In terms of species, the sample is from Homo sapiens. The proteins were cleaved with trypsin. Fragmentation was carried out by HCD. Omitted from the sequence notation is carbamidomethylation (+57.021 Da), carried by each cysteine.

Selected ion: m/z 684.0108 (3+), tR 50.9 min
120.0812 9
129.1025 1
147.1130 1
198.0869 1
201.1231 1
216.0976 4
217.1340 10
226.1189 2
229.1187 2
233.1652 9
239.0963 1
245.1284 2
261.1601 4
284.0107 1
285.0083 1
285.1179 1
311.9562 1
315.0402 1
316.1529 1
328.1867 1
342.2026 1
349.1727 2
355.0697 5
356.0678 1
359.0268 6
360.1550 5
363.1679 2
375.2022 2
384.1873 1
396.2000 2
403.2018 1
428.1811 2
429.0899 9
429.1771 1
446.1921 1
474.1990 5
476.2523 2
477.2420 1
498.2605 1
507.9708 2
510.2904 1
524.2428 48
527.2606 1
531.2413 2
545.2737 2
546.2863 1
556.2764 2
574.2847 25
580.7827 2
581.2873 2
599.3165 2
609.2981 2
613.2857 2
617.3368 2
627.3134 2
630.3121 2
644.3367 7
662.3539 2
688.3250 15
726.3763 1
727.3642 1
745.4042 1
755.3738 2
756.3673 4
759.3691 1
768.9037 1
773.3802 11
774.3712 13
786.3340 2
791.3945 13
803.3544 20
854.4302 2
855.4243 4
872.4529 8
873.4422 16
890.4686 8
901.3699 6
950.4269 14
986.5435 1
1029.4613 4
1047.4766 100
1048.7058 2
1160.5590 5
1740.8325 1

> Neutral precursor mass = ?
It is 2049.011 Da, since (m/z − 1.00728) × 3 gives that value.

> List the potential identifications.
LFNTSVEVLPFDNPQSDK
Estimated confidence: high, 99%
Alternatives: nothing close

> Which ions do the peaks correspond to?
y9 1047.4766, y9++ 524.2428, y5 574.2847, y7 803.3544, b8-NH3 873.4422, y6 688.3250, y8 950.4269, b7 791.3945, b7-NH3 774.3712, b7-H2O 773.3802, int PF-CO 217.1340, immonium F 120.0812, a2 233.1652, b8-H2O 872.4529, b8 890.4686, b6-H2O 644.3367, int PFDN 474.1990, y10 1160.5590, int PFD 360.1550, y9-H2O 1029.4613, b2 261.1601, int NT 216.0976, b5-H2O 545.2737, int VE 229.1187, y3 349.1727, y10++ iso1 581.2873, y10++ 580.7827, int PQSD 428.1811, y7-NH3 786.3340, int FNT 363.1679, int PQ 226.1189, int PF 245.1284, b4 476.2523, y11++ 630.3121, b3 375.2022, y5-H2O 556.2764, b6 662.3539, int VEV 328.1867, int EVL 342.2026, int NT-H2O 198.0869, int SVE 316.1529, y1-H2O 129.1025, y1 147.1130, int VE-CO 201.1231

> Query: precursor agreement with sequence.
That is an error of +2.5 ppm, since the calculated m/z is 684.0091.

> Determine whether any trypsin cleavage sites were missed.
No site was missed.

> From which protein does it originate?
Alpha-1,3-mannosyl-glycoprotein 4-beta-N-acetylglucosaminyltransferase B (MGAT4B, Q9UQ53), residues 463 to 480.

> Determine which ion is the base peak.
m/z 1047.4766 = y9; the last 9 residues (PFDNPQSDK), charge 1+.